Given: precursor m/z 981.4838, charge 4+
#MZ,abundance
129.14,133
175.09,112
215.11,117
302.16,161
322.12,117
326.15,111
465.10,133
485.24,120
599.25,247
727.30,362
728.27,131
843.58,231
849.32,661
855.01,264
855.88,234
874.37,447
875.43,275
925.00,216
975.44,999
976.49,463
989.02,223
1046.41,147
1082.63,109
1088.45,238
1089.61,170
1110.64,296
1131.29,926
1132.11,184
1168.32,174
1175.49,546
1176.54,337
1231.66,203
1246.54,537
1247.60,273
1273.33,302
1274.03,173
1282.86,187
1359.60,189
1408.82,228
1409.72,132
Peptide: WSDGLHQAVEAKEGVQIQNENQTLASITFQNYFR selected as M+1
Est. probability: 0.45
Alternatives: WSDGLHQAVEAKEGVEIQNENQTLASITFQNYFR [0.40]
Another sequence also explains some of the peaks.
Neutral mass: 3921.906 Da (M+1 peak)
Assigned peaks (top candidate):
mz,ion
175.09,y1+
322.12,y2+
485.24,y3+
599.25,y4+
727.30,y5+
874.37,y6+
975.44,y7+
1088.45,y8+
1175.49,y9+
1246.54,y10+
1359.60,y11+
925.00,b17++
989.02,b18++
1046.41,b19++
1110.64,b20++
1231.66,b22++
855.01,b23+++
1273.33,b23-H2O++
1408.82,b26-H2O++
728.27,y5+ 13C
875.43,y6+ 13C
976.49,y7+ 13C
1089.61,y8+ 13C
1176.54,y9+ 13C
1247.60,y10+ 13C

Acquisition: Peptides were generated by digestion with trypsin. MS2 spectra: HCD, acquired on Orbitrap Fusion. Fragment tolerance: 0.5 m/z.